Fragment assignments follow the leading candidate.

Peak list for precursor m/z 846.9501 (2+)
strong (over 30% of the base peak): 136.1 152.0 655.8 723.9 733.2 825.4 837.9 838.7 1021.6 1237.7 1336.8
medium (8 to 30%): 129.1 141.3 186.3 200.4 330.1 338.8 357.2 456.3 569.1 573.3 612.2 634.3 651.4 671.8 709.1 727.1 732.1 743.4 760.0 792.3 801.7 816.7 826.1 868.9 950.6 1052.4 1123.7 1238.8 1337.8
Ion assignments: b3 = 357.2, b4 = 456.3, y5 = 651.4, y13^2 = 733.2, b7 = 743.4, b14^2 = 760.0, prec-H2O^2 = 837.9, y8 = 950.6, y9 = 1021.6, y11 = 1237.7, y11 iso1 = 1238.8, y12 = 1336.8, y12 iso1 = 1337.8
Plausible peptides:
1. [Carbamyl]-GKKVDTALADLEFSR | 50%
2. GKK[Carbamyl]VDTALADLEFSR | 20%
3. GK[Carbamyl]KVDTALADLEFSR | 10%
4. other | 20%
Positional isomers that this scan does not fully resolve.
Taxon: Methylorubrum extorquens

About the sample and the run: Sample origin: Methylorubrum extorquens PA1. The sample: strain: PA1; material: bacterial cells. The proteins had been digested by trypsin. The instrument was Orbitrap Fusion, and the fragmentation method was HCD. Fragments were measured at unit resolution, so match them within 0.5 m/z.